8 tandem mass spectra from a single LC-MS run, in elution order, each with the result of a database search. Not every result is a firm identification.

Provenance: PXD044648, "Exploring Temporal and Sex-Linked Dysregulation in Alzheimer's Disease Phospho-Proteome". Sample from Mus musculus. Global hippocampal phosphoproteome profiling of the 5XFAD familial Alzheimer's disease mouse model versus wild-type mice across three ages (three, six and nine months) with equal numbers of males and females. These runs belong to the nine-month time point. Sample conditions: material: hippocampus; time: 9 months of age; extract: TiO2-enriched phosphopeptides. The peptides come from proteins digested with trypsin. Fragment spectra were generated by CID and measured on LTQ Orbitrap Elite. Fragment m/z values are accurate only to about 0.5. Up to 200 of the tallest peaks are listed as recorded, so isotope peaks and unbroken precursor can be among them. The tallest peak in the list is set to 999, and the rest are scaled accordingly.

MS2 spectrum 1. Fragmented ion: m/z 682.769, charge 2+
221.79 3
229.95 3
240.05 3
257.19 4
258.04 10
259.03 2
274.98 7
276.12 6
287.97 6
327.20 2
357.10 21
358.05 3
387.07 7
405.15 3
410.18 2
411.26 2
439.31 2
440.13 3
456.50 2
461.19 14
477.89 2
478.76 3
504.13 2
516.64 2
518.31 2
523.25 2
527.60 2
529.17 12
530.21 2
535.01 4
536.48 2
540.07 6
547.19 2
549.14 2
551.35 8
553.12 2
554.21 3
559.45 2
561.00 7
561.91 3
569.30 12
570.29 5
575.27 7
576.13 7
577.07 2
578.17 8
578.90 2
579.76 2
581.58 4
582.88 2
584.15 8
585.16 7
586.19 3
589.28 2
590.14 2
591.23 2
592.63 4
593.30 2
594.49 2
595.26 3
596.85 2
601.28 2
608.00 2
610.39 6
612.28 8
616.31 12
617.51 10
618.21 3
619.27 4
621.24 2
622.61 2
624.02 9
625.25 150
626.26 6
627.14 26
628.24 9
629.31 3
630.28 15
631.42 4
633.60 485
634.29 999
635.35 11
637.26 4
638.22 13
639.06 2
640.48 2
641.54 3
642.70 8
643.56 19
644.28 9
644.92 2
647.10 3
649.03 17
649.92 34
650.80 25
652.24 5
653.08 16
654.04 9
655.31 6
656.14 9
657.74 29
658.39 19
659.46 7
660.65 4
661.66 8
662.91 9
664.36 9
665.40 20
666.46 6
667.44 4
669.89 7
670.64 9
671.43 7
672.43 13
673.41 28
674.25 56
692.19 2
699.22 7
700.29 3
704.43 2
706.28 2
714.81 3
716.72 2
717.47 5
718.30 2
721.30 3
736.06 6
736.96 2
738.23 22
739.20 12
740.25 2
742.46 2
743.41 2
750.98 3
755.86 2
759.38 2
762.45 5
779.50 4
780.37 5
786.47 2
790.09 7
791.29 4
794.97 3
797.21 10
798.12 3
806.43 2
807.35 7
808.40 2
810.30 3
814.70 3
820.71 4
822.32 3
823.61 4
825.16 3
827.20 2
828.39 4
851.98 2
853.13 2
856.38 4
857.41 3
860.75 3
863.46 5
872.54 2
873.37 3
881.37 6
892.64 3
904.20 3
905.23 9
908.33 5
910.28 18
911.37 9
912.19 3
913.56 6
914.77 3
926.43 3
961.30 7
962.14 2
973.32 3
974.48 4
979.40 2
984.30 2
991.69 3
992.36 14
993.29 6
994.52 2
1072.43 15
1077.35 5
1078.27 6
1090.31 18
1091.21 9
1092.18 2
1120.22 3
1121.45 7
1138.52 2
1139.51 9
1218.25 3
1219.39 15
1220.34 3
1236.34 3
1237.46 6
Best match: not identified

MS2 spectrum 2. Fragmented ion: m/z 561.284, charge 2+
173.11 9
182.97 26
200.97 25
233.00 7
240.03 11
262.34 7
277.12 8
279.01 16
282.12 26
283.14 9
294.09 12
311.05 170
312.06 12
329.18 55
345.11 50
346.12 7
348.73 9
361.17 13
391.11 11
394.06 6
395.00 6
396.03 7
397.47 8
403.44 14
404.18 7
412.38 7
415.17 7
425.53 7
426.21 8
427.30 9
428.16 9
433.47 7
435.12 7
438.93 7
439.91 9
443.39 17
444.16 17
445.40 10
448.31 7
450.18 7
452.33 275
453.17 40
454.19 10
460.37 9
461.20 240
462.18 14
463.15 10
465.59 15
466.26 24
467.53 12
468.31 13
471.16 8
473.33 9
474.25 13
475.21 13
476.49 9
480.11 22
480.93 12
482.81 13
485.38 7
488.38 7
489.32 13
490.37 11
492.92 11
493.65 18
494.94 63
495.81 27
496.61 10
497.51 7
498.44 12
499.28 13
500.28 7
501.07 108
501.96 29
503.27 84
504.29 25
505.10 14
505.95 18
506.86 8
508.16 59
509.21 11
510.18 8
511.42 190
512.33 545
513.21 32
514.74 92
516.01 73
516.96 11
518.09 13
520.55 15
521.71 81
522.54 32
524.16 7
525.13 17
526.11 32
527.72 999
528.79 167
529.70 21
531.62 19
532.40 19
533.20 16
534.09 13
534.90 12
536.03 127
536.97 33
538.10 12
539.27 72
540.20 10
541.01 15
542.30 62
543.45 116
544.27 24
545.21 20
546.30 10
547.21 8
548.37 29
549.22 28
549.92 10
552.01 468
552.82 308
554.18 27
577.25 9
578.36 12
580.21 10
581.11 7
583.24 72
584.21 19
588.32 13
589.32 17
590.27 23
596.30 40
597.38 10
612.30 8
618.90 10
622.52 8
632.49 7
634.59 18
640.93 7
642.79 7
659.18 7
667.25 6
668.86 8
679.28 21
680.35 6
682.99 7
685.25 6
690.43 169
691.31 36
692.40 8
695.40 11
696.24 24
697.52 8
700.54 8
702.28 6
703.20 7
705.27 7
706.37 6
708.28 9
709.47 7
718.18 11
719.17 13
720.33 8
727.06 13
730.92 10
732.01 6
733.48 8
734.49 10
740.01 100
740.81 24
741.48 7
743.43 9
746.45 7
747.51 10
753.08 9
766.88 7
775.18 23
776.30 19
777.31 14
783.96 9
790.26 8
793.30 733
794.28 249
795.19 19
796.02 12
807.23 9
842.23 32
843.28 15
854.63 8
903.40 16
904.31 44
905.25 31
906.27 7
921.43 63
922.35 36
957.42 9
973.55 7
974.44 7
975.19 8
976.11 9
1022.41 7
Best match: VTQPLGT[Phospho]PTK
Estimated probability: 98%
Other contenders: none
Modifications: phosphorylation on T7
Identified fragments: y3 (345.11), y4 (526.11), y5 (583.24), y6 (696.24), y7 (793.30), y8 (921.43), y8²⁺ (461.20), b2 (200.97), b3 (329.18), b5 (539.27), b6 (596.30), y4-H2O (508.16), y8-NH3 (904.31), y8-H2O²⁺ (452.33), b2-H2O (182.97), b3-H2O (311.05), precursor-H3PO4²⁺ (512.33), precursor-H2O²⁺ (552.01), y4-H2O isotope (509.21), b5 isotope (540.20), y5 isotope (584.21), b6 isotope (597.38), y7 isotope (794.28), y8-NH3 isotope (905.25), y8 isotope (922.35)

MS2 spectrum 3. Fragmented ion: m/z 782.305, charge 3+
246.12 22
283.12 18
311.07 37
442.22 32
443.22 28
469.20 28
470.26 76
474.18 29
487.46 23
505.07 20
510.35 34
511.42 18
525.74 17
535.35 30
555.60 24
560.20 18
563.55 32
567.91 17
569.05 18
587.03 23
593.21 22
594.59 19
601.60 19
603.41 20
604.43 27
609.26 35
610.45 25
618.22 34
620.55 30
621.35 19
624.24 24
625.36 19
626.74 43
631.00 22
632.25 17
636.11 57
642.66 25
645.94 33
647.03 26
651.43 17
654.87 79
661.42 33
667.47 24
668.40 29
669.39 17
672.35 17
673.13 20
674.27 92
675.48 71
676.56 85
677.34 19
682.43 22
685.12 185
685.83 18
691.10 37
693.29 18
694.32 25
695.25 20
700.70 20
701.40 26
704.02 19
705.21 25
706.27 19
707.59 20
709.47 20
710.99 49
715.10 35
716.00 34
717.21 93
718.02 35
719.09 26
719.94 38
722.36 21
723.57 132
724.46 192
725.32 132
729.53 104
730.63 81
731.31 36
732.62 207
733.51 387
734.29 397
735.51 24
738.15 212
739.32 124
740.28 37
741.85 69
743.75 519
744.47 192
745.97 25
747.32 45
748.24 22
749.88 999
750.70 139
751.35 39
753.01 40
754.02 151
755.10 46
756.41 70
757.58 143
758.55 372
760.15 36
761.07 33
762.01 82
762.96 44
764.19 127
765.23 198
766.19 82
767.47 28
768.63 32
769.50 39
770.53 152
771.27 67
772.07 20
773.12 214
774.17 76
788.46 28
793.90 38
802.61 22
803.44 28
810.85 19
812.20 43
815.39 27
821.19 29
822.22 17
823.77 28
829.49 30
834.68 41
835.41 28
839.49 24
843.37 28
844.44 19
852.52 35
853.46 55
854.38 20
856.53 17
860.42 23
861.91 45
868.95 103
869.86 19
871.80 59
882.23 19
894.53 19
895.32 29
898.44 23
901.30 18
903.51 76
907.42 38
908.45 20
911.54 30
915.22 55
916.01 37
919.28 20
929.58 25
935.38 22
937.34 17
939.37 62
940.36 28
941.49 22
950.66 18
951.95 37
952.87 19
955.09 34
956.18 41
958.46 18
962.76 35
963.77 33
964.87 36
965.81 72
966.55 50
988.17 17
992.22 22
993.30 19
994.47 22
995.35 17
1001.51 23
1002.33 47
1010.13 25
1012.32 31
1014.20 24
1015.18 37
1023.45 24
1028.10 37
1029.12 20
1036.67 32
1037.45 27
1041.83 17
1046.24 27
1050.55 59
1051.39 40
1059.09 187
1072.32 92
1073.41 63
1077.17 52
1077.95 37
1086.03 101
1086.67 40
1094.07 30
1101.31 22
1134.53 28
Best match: RAS[Phospho]YDSVEDSSESENS[Phospho]PVAR
Estimated probability: 50%
Other contenders: RASYDS[Phospho]VEDSSESENS[Phospho]PVAR (confidence 30%); RASYDSVEDSS[Phospho]ESENS[Phospho]PVAR (confidence 10%); RASYDSVEDS[Phospho]SESENS[Phospho]PVAR (confidence 5%)
Species: Mus musculus
Identified fragments, assuming the first: y2 (246.12), y5 (609.26), y8 (939.37), y13²⁺ (743.75), b15²⁺ (868.95), b19²⁺ or y19-H2O²⁺ (1086.03), precursor-H3PO4³⁺ (749.88), y8 isotope (940.36)

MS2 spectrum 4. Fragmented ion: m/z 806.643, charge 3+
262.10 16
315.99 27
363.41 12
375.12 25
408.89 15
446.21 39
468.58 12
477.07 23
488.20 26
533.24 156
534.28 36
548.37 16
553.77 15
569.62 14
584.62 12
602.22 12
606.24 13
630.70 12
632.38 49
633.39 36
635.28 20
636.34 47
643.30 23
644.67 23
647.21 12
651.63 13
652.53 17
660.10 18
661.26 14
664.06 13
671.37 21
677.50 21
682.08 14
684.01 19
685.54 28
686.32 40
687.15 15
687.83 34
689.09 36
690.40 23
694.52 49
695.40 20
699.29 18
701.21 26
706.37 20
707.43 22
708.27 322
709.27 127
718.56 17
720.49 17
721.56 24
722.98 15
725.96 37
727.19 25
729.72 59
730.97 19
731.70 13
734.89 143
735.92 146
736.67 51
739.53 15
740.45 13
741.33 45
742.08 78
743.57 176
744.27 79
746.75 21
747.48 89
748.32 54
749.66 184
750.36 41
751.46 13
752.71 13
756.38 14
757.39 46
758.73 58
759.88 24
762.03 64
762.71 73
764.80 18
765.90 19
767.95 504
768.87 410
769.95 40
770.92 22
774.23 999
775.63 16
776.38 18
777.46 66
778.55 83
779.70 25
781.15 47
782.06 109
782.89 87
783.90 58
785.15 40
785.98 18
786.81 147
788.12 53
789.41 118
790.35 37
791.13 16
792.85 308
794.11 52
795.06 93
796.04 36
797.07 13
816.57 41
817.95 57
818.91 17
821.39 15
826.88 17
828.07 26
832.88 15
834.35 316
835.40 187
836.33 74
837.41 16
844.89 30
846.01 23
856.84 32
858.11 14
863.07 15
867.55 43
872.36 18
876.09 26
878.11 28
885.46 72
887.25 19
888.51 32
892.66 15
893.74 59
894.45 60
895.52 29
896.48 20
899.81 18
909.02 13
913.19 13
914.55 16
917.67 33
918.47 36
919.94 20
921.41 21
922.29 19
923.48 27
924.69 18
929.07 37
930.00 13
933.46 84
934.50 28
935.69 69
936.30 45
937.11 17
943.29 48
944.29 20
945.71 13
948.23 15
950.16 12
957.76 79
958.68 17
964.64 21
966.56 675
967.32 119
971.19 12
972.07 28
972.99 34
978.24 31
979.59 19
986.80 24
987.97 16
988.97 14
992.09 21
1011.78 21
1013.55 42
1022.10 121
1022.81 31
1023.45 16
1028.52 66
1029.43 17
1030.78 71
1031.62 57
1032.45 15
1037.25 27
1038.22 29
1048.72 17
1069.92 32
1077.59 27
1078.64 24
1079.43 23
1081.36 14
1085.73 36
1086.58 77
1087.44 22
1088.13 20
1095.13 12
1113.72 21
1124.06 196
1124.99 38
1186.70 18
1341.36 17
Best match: SC[Carbamidomethyl]DNAS[Phospho]AKSS[Phospho]DSDVSDVSAISR
Estimated probability: 15%
Other contenders: S[Phospho]C[Carbamidomethyl]DNASAKSS[Phospho]DSDVSDVSAISR (confidence 15%); SC[Carbamidomethyl]DNAS[Phospho]AKSSDS[Phospho]DVSDVSAISR (confidence 10%); S[Phospho]C[Carbamidomethyl]DNASAKSSDS[Phospho]DVSDVSAISR (confidence 10%); something else (confidence 50%)
Identified fragments, assuming the first: y3 (375.12), y4 (446.21), y5 (533.24), y6 (632.38), y7 (747.48), y8 (834.35), y9 (933.46), b4 (477.07), b14²⁺ (792.85), b19²⁺ (1022.10), y15-H3PO4²⁺ (767.95), b16-H3PO4²⁺ (844.89), b13²⁺ or b14-H3PO4²⁺ (743.57), precursor-H3PO4³⁺ (774.23), y5 isotope (534.28), y7 isotope (748.32), y8 isotope (835.40), y9 isotope (934.50)

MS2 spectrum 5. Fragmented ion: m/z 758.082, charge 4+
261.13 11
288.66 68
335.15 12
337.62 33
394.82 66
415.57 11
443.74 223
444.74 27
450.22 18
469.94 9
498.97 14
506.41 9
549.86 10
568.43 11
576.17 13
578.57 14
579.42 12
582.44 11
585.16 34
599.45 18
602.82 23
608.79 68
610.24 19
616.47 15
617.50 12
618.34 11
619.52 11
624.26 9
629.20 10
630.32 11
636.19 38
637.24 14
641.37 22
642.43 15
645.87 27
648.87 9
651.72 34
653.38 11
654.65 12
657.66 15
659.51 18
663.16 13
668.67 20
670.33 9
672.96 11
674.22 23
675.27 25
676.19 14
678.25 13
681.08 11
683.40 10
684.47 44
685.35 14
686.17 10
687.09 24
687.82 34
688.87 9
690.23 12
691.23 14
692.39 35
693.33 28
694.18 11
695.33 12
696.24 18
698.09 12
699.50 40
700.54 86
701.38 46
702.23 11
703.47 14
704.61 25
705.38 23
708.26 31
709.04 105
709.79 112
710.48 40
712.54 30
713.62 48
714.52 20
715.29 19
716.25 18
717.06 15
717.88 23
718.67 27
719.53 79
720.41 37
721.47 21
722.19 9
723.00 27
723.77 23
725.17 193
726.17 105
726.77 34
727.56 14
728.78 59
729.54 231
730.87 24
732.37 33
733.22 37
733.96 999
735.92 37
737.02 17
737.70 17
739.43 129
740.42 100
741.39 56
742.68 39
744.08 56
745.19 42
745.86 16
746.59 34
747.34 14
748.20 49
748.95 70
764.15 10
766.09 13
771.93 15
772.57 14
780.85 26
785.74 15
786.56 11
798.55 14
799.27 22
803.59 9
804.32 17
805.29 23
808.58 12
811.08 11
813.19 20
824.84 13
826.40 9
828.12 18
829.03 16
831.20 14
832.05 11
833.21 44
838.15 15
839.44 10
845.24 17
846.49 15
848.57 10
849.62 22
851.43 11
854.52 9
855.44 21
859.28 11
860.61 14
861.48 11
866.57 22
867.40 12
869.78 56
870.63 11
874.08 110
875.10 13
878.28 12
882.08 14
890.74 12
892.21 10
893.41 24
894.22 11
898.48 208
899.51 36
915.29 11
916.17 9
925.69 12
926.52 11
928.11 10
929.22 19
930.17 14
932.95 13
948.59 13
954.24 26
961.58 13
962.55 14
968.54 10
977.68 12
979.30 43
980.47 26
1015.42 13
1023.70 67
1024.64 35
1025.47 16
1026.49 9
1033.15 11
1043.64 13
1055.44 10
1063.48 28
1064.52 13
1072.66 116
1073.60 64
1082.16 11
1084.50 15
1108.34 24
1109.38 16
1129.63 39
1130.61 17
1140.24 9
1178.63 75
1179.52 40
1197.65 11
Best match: RRPPS[Phospho]PDPNTKVS[Phospho]EEAESQQWDTSK
Estimated probability: 50%
Other contenders: RRPPS[Phospho]PDPNT[Phospho]KVSEEAESQQWDTSK (confidence 25%); RRPPS[Phospho]PDPNTKVSEEAESQQWDTS[Phospho]K (confidence 15%); RRPPS[Phospho]PDPNTKVSEEAES[Phospho]QQWDTSK (confidence 5%)
Species: Mus musculus
Identified fragments, assuming the first: y5 (636.19), y8 (979.30), y9 (1108.34), y18²⁺ (1072.66), y20²⁺ (1178.63), b5 (674.22), b5-H3PO4²⁺ (288.66), b7-H3PO4²⁺ (394.82), b7²⁺ or b8-H3PO4²⁺ (443.74), y22³⁺ or y23-H3PO4³⁺ (874.08), precursor-H3PO4⁴⁺ (733.96), y5 isotope (637.24), y8 isotope (980.47), y9 isotope (1109.38)

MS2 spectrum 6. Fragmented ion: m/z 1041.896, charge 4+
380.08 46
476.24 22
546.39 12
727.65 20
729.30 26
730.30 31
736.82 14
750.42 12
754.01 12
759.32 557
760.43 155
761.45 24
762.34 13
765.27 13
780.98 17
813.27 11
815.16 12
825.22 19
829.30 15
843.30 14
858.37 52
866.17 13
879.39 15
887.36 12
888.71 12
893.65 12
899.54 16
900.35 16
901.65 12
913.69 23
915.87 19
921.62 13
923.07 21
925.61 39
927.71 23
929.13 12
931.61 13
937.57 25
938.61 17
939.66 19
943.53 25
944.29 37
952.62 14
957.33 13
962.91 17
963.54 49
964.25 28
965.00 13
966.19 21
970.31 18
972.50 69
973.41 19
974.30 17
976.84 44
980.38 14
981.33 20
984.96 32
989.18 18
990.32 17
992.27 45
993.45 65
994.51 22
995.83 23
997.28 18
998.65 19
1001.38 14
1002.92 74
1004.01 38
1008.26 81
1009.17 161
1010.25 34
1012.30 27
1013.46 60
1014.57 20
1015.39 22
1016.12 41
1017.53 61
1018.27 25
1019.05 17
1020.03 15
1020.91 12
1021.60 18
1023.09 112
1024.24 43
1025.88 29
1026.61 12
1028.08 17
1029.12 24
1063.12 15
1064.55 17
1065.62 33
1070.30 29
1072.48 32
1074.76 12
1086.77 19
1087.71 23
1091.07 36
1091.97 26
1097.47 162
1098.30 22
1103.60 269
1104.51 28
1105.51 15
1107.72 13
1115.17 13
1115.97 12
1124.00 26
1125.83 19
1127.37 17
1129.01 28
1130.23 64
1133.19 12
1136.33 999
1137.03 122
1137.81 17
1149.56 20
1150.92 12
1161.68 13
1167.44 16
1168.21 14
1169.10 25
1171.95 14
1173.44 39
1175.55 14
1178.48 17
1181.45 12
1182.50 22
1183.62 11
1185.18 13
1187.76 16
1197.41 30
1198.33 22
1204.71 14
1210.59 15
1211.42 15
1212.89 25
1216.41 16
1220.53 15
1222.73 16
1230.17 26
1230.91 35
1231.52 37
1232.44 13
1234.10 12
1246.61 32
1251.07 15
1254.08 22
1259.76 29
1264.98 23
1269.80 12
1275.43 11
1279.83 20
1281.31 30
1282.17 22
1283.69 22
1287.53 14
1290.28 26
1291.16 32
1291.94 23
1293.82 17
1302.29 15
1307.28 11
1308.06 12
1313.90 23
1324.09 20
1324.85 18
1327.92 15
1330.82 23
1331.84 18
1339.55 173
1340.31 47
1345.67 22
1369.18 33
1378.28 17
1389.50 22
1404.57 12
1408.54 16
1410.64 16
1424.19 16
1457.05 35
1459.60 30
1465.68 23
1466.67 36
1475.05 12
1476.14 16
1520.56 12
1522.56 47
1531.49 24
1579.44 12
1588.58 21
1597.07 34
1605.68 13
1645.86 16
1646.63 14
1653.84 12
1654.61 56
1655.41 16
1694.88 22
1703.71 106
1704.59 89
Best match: EETEYEYS[Phospho]GS[Phospho]EEEDDSHGEEGEPSSIMNVPGESTLR
Estimated probability: 20%
Other contenders: EETEYEYSGS[Phospho]EEEDDS[Phospho]HGEEGEPSSIMNVPGESTLR (confidence 15%); EETEYEYS[Phospho]GSEEEDDS[Phospho]HGEEGEPSSIMNVPGESTLR (confidence 15%); EET[Phospho]EYEYSGS[Phospho]EEEDDSHGEEGEPSSIMNVPGESTLR (confidence 10%); something else (confidence 40%)
Identified fragments, assuming the first: y4 (476.24), y7 (759.32), y8 (858.37), y9 (972.50), y10 (1103.60), b7 (944.29), b22²⁺ (1339.55), b26²⁺ (1531.49), b27²⁺ (1597.07), b29²⁺ (1703.71), b29³⁺ (1136.33), b9-H3PO4 (1070.30), b20-H3PO4²⁺ (1197.41), y7 isotope (760.43), y9 isotope (973.41), y10 isotope (1104.51)

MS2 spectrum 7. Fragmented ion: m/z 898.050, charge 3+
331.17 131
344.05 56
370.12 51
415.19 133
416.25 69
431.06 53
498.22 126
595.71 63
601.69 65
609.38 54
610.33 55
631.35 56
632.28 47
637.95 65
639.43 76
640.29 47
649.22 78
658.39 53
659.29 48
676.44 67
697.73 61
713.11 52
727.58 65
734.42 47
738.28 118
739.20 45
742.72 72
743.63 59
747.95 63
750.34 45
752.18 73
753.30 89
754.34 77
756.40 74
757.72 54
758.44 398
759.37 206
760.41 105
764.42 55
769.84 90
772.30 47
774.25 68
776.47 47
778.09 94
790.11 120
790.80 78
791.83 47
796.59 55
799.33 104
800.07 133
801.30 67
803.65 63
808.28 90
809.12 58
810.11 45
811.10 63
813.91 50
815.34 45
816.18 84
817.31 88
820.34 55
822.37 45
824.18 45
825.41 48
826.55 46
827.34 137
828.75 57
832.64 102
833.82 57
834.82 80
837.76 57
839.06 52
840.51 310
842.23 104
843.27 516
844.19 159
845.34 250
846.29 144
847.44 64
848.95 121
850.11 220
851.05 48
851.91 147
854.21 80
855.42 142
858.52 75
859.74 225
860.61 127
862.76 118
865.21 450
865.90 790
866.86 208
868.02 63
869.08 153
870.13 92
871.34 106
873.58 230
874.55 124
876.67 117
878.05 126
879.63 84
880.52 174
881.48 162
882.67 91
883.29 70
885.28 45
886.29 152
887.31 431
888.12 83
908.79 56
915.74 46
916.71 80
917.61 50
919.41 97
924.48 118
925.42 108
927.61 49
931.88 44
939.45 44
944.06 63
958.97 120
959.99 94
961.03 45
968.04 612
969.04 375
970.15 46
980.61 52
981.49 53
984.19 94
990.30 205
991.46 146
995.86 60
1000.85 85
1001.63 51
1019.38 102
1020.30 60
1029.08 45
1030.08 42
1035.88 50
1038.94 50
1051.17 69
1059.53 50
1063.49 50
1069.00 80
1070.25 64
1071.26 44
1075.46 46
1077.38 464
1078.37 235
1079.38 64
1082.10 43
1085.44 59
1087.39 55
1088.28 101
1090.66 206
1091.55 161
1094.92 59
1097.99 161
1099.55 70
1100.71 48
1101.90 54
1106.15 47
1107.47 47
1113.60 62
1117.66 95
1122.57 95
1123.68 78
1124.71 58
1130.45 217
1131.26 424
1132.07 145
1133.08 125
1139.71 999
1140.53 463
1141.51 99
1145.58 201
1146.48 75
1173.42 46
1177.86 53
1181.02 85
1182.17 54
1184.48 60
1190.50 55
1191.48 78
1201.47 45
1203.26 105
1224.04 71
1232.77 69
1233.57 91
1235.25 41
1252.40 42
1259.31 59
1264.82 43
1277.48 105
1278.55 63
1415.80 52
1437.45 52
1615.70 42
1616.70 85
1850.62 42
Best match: DLWPM[Oxidation]VSPEDTQSLSFSEES[Phospho]PSK
Estimated probability: 90%
Other contenders: DLWPM[Oxidation]VSPEDTQSLSFSEESPS[Phospho]K (confidence 10%)
Modifications: oxidation on M5 and phosphorylation on S20; Species: Mus musculus
Identified fragments, assuming the first: y3 (331.17), y4 (498.22), y7 (843.27), y8 (990.30), y9 (1077.38), y10 (1190.50), y11 (1277.48), y17²⁺ (968.04), y20²⁺ (1139.71), b3 (415.19), b6 (758.44), b7 (845.34), b14 (1615.70), b14²⁺ (808.28), b15²⁺ (851.91), b19²⁺ (1097.99), y6-H2O (738.28), y17-H2O²⁺ (958.97), y20-H2O²⁺ (1130.45), b7-H2O (827.34), b14-H2O²⁺ (799.33), b21-H3PO4²⁺ (1181.02), a7 (817.31), y16²⁺ or b8-H2O (924.48), y20-H3PO4²⁺ or y19²⁺ (1090.66), precursor-H3PO4³⁺ (865.21), b6 isotope (759.37), y7 isotope (844.19), b7 isotope (846.29), y8 isotope (991.46), y9 isotope (1078.37), y11 isotope (1278.55)

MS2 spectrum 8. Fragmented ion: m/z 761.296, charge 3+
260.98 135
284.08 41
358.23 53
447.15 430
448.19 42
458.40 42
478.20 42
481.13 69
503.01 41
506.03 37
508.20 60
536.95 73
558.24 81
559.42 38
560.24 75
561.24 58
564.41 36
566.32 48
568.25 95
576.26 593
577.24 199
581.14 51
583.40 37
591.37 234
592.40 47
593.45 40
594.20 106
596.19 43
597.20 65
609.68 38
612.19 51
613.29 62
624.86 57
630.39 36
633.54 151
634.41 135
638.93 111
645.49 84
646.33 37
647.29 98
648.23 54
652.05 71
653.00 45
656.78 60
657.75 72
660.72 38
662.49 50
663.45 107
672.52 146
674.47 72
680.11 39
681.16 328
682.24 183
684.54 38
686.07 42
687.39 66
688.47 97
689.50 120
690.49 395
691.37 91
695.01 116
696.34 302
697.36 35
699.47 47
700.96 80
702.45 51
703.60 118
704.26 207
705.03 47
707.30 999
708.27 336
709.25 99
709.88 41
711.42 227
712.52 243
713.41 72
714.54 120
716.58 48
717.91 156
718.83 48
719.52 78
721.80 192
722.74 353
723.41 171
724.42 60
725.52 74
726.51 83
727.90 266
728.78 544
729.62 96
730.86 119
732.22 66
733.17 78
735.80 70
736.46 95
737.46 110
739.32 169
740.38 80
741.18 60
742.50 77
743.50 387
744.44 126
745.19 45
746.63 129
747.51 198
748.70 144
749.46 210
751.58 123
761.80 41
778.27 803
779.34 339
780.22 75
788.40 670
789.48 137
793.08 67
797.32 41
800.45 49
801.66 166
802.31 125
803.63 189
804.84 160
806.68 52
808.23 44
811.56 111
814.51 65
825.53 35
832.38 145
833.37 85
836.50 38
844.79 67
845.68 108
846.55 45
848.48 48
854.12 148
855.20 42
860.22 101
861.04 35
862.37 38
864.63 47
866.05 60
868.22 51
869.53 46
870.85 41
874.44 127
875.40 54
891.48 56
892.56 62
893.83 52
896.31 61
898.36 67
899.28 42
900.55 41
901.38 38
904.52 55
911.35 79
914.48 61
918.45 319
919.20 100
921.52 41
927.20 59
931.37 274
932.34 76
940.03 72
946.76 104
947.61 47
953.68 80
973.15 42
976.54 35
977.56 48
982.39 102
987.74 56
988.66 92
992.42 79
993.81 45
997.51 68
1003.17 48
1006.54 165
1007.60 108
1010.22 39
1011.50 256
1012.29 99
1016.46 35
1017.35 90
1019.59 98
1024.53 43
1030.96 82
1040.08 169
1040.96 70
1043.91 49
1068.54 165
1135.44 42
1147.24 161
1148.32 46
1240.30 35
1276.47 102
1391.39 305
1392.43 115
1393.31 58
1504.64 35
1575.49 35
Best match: S[Phospho]PESLSS[Phospho]PAMEDLAMEWGGK
Estimated probability: 65%
Other contenders: SPES[Phospho]LSS[Phospho]PAMEDLAMEWGGK (confidence 20%); S[Phospho]PESLS[Phospho]SPAMEDLAMEWGGK (confidence 5%)
Species: Mus musculus
Identified fragments, assuming the first: y3 (260.98), y4 (447.15), y5 (576.26), y6 (707.30), y7 (778.27), y9 (1006.54), y10 (1135.44), y10²⁺ (568.25), y13²⁺ (717.91), b4 (481.13), b5 (594.20), b6 (681.16), b10 (1147.24), b11 (1276.47), b11²⁺ (638.93), b12 (1391.39), b12²⁺ (696.34), b14 (1575.49), b14²⁺ (788.40), b16²⁺ (918.45), b17²⁺ (1011.50), b18²⁺ (1040.08), b19²⁺ (1068.54), y5-H2O (558.24), b8-H2O (927.20), b12-H3PO4²⁺ (647.29), b14-H3PO4²⁺ (739.32), b18-H2O²⁺ (1030.96), b19-H3PO4²⁺ (1019.59), precursor-H3PO4³⁺ (728.78), y4 isotope (448.19), y5-H2O isotope (559.42), y5 isotope (577.24), b6 isotope (682.24), y6 isotope (708.27), y7 isotope (779.34), y9 isotope (1007.60), b10 isotope (1148.32), b12 isotope (1392.43)